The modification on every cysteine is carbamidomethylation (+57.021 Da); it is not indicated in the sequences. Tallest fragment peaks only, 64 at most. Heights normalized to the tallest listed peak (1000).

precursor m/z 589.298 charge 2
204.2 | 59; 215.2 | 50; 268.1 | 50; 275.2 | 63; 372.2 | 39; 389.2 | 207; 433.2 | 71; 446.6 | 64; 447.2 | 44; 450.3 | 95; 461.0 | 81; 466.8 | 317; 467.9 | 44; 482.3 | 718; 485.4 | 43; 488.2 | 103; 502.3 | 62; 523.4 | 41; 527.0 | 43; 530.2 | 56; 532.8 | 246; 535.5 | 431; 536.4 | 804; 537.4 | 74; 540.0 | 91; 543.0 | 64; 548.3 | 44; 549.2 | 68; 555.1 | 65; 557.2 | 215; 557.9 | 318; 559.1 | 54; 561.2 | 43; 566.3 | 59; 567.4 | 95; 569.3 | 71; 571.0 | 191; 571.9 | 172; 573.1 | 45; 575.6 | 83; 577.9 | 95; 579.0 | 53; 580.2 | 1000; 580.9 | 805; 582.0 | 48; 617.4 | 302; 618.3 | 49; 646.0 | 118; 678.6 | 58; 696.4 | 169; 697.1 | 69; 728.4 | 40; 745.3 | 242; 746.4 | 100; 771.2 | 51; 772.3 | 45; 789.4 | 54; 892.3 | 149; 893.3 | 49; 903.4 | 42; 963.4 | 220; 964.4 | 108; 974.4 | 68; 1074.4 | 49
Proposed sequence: LTAM(ox)QEVNAGK
ID confidence: 99%
Modifications: oxidation on M4 | Theoretical neutral mass: 1176.5809 Da | Matched intensity: 43% | Protein's organism: Chlamydomonas reinhardtii | Residues whose order the peaks leave open: G10-K11
Marked peaks: 204.2 y2 | 215.2 b2 | 268.1 b3-H2O | 275.2 y3 | 372.2 y4-NH3 | 389.2 y4 | 433.2 b4 | 482.3 y9(2+) | 488.2 y5 | 532.8 y10(2+) | 561.2 b5 | 580.2 p-H2O(2+) | 617.4 y6 | 618.3 y6 M+1 | 728.4 y7-NH3 | 745.3 y7 | 746.4 y7 M+1 | 789.4 b7 | 892.3 y8 | 893.3 y8 M+1 | 903.4 b8 | 963.4 y9 | 964.4 y9 M+1 | 974.4 b9

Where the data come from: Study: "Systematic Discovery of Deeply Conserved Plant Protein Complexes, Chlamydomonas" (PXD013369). Species: Chlamydomonas reinhardtii. Experimental condition: run type: fraction series; strain: UTEX 2337 (cell wall-less); material: whole cells; extract: nuclear extract (CelLytic PN kit); method: size exclusion fractionation (BioSep-SEC-s4000), Orbitrap Fusion; fraction: 14. enzyme=trypsin. MS2 resolution: low (0.5 m/z tolerance).